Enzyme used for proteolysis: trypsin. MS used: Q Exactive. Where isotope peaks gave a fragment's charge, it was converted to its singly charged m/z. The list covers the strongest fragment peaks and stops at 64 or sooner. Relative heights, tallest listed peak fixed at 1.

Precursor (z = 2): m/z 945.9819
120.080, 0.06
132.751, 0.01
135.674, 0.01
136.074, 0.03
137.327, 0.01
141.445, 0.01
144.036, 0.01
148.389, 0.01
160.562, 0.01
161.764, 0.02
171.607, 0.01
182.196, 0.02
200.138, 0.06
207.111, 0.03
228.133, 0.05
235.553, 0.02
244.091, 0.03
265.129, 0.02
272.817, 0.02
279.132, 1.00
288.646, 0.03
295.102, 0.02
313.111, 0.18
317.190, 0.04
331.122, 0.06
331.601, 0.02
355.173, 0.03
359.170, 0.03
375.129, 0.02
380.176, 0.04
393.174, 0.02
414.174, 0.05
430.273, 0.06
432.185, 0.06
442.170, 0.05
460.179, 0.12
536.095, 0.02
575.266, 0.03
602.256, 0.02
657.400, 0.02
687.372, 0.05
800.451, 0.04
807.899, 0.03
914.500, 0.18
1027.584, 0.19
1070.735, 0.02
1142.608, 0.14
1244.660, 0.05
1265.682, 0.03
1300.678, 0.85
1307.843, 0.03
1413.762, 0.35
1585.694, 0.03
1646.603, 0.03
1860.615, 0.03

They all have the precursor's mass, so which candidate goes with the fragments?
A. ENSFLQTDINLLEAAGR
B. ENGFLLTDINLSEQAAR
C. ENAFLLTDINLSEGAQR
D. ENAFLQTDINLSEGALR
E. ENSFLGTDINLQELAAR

Option E, ENSFLGTDINLQELAAR.

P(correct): 99%
Ion assignments: 317.190 [y3], 430.273 [y4], 687.372 [y6], 800.451 [y7], 914.500 [y8], 1027.584 [y9], 1142.608 [y10], 1300.678 [y12], 1413.762 [y13], 244.091 [b2], 331.122 [b3], 313.111 [b3-H2O], 460.179 [b4-H2O], 200.138 [int. IN-CO], 228.133 [int. IN], 120.080 [F immonium]